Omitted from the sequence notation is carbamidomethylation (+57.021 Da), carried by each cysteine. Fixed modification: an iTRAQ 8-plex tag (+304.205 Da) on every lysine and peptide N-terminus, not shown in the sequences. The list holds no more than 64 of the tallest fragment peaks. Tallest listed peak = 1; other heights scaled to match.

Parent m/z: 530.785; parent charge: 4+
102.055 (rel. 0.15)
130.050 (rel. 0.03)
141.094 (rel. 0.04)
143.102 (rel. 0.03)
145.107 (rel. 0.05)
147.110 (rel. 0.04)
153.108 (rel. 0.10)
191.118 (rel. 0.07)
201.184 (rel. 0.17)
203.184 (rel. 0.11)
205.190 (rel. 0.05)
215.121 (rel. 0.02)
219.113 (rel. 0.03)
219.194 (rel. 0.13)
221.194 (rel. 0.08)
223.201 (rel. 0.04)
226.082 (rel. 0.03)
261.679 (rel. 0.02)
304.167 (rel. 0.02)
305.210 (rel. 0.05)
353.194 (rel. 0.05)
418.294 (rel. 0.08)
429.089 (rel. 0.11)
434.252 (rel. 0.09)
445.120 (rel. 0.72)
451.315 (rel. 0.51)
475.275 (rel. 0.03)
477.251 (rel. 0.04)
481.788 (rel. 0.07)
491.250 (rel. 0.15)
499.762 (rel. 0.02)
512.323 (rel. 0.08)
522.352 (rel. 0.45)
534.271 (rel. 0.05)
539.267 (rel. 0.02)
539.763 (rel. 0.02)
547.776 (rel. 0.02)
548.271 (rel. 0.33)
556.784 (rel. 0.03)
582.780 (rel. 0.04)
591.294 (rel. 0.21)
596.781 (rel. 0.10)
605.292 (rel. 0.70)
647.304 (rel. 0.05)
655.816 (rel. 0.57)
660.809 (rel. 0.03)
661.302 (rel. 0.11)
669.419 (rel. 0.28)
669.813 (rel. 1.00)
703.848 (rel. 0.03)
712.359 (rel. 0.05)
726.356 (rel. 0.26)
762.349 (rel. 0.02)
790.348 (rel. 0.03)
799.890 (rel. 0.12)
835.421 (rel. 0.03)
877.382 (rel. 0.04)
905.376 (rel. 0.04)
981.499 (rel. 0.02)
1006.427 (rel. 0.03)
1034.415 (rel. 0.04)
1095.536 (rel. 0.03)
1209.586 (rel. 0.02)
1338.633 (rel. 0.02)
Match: EDRFENNELFAK
Posterior probability: 99%
Elemental formula: C80[13C]14H146N24[15N]2O29
Calculated mass: 2119.1159 Da
Backbone bonds with an ion: 9 of 11
Source protein: Protein diaphanous homolog 1 (Diaph1, F1M775)
Protein positions: 796-807
Neutral mass: 2119.111 Da
Annotation:
Imm-E 102.055
internal FA-CO 191.118
internal FA 219.113
y(2)++ 261.679
whole tag 305.210
b(3)++ 353.194
b(1) 434.252
y(1) 451.315
b(5)++ 491.250
y(2) 522.352
b(6)-H2O++ 539.267
b(6)-NH3++ 539.763
b(6)++ 548.271
b(7)-NH3++ 596.781
b(7)++ 605.292
b(8)-H2O++ 660.809
b(8)-NH3++ 661.302
y(3) 669.419
b(8)++ 669.813
b(9)++ 726.356
b(10)++ 799.890
b(11)++ 835.421
b(5) 981.499
b(6) 1095.536
b(7) 1209.586
b(8) 1338.633

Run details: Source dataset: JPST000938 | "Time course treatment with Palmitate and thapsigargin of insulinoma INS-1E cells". In terms of species, the sample is from Rattus rattus. Sample conditions: material: INS-1E insulinoma cells; strain: INS-1E. Proteins were digested with trypsin. The instrument in this experiment was LTQ Orbitrap Velos; ions were fragmented by HCD.